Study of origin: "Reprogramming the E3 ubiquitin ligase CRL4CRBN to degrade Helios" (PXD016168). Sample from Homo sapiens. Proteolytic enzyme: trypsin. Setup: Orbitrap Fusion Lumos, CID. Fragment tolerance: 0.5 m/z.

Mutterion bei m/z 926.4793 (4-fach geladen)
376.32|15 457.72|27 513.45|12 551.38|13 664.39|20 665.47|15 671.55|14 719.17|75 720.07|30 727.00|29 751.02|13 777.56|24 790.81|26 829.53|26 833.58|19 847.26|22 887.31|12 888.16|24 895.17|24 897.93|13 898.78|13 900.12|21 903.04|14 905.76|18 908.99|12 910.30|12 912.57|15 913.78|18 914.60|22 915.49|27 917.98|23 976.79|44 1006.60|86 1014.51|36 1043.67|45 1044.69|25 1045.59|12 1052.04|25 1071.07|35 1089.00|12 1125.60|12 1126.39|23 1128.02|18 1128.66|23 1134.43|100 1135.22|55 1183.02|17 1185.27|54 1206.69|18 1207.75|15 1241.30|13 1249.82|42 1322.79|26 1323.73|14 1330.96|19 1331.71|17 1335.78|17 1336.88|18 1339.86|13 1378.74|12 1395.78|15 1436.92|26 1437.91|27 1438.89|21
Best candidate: (tmt)-INENETLYENNEC(cam)GK(tmt)PPQSIHLIQFTR
Reliability: 99%
Runners-up: -
Mods: a TMT 6/10/11-plex tag on the N-terminus, carbamidomethylation on C13 and a TMT 6/10/11-plex tag on K15
Theoretical neutral mass: 3701.8877 Da
Cleavages seen: 13 of 26
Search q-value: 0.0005
Organism: Homo sapiens
Neutral mass: 3701.888 Da
Assignments: y4 551.38, y5 664.39, y12²⁺ 719.17, y6 777.56, b5 829.53, y13²⁺ 897.93, b6-H2O 912.57, y7 914.60, b7 1043.67, b7+i 1044.69, y16²⁺ 1071.07, y17²⁺ 1128.02, b15²⁺ 1134.43, b16²⁺ 1183.02, b8 1206.69, b8+i 1207.75, y11-NH3 1322.79, y11-NH3+i 1323.73, y20²⁺ 1330.96, b9 1335.78, y11 1339.86, y12 1436.92, y22²⁺ 1437.91